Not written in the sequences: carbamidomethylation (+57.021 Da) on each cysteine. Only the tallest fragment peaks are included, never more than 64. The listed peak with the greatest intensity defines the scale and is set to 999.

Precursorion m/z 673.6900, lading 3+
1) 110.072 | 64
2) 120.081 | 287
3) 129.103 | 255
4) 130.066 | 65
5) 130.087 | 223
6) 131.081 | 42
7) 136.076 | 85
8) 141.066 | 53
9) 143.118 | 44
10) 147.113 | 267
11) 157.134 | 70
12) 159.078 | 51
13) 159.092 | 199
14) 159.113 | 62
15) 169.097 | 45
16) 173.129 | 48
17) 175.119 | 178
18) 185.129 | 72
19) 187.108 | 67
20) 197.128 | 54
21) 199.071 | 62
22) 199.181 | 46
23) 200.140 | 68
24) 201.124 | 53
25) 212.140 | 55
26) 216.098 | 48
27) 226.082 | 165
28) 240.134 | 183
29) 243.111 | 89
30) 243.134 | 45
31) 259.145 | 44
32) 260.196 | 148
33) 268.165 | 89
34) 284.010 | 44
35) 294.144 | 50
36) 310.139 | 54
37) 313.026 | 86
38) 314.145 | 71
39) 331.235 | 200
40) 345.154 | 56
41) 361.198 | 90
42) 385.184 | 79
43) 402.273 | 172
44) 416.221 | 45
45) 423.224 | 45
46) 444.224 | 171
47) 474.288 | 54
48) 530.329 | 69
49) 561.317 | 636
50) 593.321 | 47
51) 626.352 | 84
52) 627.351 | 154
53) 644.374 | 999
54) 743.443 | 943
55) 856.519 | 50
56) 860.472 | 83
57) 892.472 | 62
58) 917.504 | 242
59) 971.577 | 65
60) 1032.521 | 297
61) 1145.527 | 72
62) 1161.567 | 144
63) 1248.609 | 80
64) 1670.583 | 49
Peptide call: GTVGFSGAELENLVNQAALK with an M+1 precursor
ID confidence: 85%
Modified residues: none | Chemical formula: C88H144N24O30 | Calculated monoisotopic mass: 2017.0480 Da | Protein match: ATP-dependent zinc metalloprotease YME1L1 (YME1L1, Q96TA2) | Residues: 537-556 | Neutral mass: 2018.048 Da (M+1 peak) | Order not shown by the fragments: G1-T2, V3-N12
Ions assigned: immonium F 120.081, y1-H2O 129.103, y1-NH3 130.087, a2 131.081, b2-H2O 141.066, y1 147.113, AL-CO internal 157.134, b2 159.078, TV-CO internal 173.129, AL internal 185.129, TV internal 201.124, SGA internal 216.098, b3-H2O 240.134, NQ internal 243.111, EL internal 243.134, y2 260.196, NQA internal 314.145, y3 331.235, NQAA internal 385.184, y4 402.273, b5-H2O 444.224, y5 530.329, y6-NH3 627.351, y6 644.374, y7 743.443, y8 856.519, b12-NH3 1145.527

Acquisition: The sample under study is from Homo sapiens. Cleavage enzyme: trypsin. Dissociation method: HCD.